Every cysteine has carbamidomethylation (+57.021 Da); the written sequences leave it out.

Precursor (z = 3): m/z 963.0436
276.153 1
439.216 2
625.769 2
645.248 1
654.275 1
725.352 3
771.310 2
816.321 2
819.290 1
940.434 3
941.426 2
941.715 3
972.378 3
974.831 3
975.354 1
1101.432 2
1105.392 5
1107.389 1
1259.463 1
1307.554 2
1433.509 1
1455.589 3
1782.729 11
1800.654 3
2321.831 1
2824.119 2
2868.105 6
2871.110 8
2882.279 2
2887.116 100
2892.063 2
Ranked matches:
1. GKDPCEEECPGSSM[Oxidation]GYM[Oxidation]SQSAQYEK (high, 99%)
Matched intensity: 77% | Bonds covered: 12 of 24 | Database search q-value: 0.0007 | Observed mass: 2886.109 Da | Residues the ladder does not order: G1-E7, E8-C9, P10-G11, S18-Q19, S20-Q22, E24-K25
Fragment annotation:
276.153 1 y2
439.216 2 y3
625.769 2 y10++
645.248 1 unassigned
654.275 1 y11++
725.352 3 y6
771.310 2 y13++
816.321 2 b7
819.290 1 b15++
940.434 3 y8
941.426 2 unassigned
941.715 3 unassigned
972.378 3 unassigned
974.831 3 unassigned
975.354 1 unassigned
1101.432 2 unassigned
1105.392 5 b9
1107.389 1 unassigned
1259.463 1 b11
1307.554 2 y11
1433.509 1 b13
1455.589 3 unassigned
1782.729 11 y16
1800.654 3 b16
2321.831 1 unassigned
2824.119 2 unassigned
2868.105 6 unassigned
2871.110 8 unassigned
2882.279 2 unassigned
2887.116 100 precursor
2892.063 2 unassigned

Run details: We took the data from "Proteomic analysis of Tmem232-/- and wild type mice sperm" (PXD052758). The sample originates from Mus musculus. Sample conditions: material: sperm from caudal epididymis; time: 8 weeks old; multiplexed genotypes: Tmem232 knockout and wild type. Proteins were cut into peptides with trypsin. The mass spectrometer was timsTOF Pro. These are deconvoluted peaks, so an ion of higher charge, the precursor included, can appear at its 1+ m/z.